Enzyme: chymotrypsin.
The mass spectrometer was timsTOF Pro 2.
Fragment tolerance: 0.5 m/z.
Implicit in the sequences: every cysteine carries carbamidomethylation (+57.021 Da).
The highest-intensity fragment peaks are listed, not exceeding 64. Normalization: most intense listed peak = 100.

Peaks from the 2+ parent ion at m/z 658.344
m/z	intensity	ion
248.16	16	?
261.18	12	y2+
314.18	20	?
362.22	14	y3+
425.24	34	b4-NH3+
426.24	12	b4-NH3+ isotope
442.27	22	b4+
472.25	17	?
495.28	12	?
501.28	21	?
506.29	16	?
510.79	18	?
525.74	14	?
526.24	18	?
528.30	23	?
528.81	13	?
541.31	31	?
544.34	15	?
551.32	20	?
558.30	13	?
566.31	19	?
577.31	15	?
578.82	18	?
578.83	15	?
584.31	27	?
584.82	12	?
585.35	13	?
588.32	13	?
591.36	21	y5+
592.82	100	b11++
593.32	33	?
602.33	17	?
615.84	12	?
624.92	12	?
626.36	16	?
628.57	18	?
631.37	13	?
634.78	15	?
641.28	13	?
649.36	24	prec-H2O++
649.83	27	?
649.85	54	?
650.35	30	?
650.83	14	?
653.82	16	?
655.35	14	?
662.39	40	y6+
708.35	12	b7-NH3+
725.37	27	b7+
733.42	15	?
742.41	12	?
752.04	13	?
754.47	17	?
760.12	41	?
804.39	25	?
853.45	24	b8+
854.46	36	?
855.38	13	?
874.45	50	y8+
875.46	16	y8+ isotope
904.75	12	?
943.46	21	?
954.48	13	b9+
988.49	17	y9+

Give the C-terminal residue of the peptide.
L/I, leucine or isoleucine.

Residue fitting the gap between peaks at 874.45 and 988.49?
The step is 114.04; asparagine (N) has residue mass 114.04 and matches it.

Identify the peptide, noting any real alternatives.
KAQNPDAKTTEL, confident

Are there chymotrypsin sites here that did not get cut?
Count: 0.

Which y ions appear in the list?
y2, y3, y5, y6, y8 and y9.

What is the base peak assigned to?
The peak at m/z 592.82 is assigned to b11++, which represents the first 11 residues (KAQNPDAKTTE), charge 2+.